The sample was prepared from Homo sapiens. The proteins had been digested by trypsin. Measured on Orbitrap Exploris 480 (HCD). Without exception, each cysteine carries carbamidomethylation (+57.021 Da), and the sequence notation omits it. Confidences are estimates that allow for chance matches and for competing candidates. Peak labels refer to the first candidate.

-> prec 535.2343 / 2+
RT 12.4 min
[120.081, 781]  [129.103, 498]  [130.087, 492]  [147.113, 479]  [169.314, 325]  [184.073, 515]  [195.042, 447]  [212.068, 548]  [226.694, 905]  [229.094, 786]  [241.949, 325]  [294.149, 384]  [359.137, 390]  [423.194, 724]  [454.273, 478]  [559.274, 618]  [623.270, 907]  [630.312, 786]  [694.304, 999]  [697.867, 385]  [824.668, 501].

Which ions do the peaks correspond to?
- y6+, 694.304
- y5+, 623.270
- b2+, 229.094
- y6-CH4SO+, 630.312
- immonium F, 120.081
- y3+, 423.194
- y5-CH4SO+, 559.274
- b2-NH3+, 212.068
- y1-H2O+, 129.103
- y1-NH3+, 130.087
- y1+, 147.113
- b3-NH3+, 359.137

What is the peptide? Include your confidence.
NNFAAEM[+15.9949]EK [99%]

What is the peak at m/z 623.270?
m/z 623.270: y5+, the last 5 residues (AEMEK), charge 1+.

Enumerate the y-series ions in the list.
y1, y3, y5 and y6.